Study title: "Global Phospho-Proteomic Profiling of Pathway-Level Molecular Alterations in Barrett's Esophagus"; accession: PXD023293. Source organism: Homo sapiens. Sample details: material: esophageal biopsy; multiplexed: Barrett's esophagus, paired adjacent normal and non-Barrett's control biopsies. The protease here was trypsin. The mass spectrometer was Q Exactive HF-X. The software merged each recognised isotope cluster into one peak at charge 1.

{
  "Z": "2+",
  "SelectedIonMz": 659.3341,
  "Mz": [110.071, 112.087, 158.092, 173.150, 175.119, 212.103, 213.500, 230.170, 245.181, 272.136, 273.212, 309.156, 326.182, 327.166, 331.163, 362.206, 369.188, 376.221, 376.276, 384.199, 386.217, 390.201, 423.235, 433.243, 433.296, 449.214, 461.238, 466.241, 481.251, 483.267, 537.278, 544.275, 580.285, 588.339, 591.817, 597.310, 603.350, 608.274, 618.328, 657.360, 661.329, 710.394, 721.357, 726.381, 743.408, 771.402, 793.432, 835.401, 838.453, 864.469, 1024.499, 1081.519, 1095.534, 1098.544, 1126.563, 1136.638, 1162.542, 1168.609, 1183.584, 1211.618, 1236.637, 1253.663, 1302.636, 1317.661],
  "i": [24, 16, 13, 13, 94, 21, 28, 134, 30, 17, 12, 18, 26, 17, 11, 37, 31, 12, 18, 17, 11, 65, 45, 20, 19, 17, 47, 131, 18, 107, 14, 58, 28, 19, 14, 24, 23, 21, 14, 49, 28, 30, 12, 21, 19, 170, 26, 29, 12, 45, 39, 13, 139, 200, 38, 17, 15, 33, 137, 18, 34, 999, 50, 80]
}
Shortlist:
#1 [+229.1629]-C[+57.0215]AM[+15.9949]LNPPNR (confidence 0.99)
Modified residues: a TMT 6/10/11-plex tag on the N-terminus, carbamidomethylation on C1 and oxidation on M3 | Monoisotopic mass: 1316.6532 Da | Matched intensity: 36% | Backbone bonds with an ion: 7 of 8 | Protein: Elafin (PI3, P19957) | Position in protein: 83-91 | Protein's organism: Homo sapiens | Observed mass: 1316.654 Da
Matched peaks: 112.087 imm R-NH3, 158.092 y1-NH3, 175.119 y1, 230.170 cleaved tag, 272.136 y2-NH3, 309.156 NPP internal, 362.206 a1, 369.188 y3-NH3, 386.217 y3, 390.201 b1, 433.243 a2, 461.238 b2, 466.241 y4-NH3, 483.267 y4, 544.275 b3-CH4SO, 597.310 y5, 608.274 b3, 657.360 b4-CH4SO, 710.394 y6, 721.357 b4, 771.402 b5-CH4SO, 793.432 y7-CH4SO, 835.401 b5, 864.469 y8-CH4SO, 1317.661 precursor